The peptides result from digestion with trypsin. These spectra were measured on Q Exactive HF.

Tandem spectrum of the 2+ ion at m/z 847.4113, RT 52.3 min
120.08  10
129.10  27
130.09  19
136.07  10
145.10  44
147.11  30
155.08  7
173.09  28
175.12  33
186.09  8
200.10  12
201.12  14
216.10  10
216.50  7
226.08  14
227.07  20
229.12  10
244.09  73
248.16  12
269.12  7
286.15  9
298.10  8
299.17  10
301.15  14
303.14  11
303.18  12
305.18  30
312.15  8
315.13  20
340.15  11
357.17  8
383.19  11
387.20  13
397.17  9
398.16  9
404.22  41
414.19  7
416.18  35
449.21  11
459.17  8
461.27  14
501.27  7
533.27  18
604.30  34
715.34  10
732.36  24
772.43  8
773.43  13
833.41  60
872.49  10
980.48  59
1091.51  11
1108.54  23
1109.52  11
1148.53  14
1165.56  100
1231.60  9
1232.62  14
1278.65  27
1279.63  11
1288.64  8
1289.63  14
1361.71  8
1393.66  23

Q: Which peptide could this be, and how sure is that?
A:
1. TAQDLGQFTQAETQR [0.99]

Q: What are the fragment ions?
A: 175.12 -> y_1 | 303.18 -> y_2 | 404.22 -> y_3 | 533.27 -> y_4 | 604.30 -> y_5 | 732.36 -> y_6 | 833.41 -> y_7 | 980.48 -> y_8 | 1108.54 -> y_9 | 1165.56 -> y_10 | 1278.65 -> y_11 | 1393.66 -> y_12 | 173.09 -> b_2 | 301.15 -> b_3 | 416.18 -> b_4 | 286.15 -> y_2-17 | 387.20 -> y_3-17 | 715.34 -> y_6-17 | 1091.51 -> y_9-17 | 1148.53 -> y_10-17 | 155.08 -> b_2-18 | 398.16 -> b_4-18 | 145.10 -> a_2 | 186.09 -> int GQ | 200.10 -> int AQ | 201.12 -> int DL-28 | 216.10 -> int QD-28 | 229.12 -> int DL | 244.09 -> int QD | 299.17 -> int LGQ | 315.13 -> int AQD | 357.17 -> int QDL | 414.19 -> int QDLG | 120.08 -> immonium F

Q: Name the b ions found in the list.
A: b2, b3 and b4.